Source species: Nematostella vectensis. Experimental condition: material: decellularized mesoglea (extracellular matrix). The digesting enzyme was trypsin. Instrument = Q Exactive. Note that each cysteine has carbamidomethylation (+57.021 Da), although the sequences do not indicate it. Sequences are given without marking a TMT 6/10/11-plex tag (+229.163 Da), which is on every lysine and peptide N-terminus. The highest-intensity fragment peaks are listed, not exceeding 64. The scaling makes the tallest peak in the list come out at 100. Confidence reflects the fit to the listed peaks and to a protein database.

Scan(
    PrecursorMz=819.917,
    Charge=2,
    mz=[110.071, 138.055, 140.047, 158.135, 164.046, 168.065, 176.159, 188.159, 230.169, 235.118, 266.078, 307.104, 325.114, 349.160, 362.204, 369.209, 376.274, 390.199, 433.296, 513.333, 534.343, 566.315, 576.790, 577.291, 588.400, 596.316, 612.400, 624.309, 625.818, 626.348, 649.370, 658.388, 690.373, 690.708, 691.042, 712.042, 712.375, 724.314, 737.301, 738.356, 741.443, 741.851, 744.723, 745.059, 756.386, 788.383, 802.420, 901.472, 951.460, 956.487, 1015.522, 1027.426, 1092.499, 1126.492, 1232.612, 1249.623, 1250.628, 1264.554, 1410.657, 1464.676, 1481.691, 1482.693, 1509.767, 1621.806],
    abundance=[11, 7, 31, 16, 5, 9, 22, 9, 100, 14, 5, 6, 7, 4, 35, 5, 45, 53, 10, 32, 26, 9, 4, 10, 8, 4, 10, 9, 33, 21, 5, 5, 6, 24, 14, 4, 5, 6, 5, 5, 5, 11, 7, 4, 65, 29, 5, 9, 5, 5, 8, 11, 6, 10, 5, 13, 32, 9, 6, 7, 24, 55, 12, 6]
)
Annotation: y1 (376.274), y2 (513.333), y3 (612.400), y4 (741.443), y5 (901.472), y6 (1015.522), y7²⁺ (576.790), y8 (1249.623), b1 (390.199), b3 (624.309), b4 (738.356), b6 (1027.426), b7 (1126.492), a1 (362.204), a3 (596.316), int. PHN (349.160), int. PHNCEV (737.301), Imm-H (110.071), whole tag (230.169)
Possible identities:
#1 CPHNCEVHK - very strong, 99%
Modified residues: only the fixed ones
Calculated mass: 1637.8172 Da
Bond coverage: 8 of 8
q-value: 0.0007
Protein: Nematocyst expressed protein 4 (v1g239676, A7RNZ0)
Position in protein: 183-191
Protein's organism: Nematostella vectensis
Neutral mass: 1637.819 Da
Residues whose order the peaks leave open: none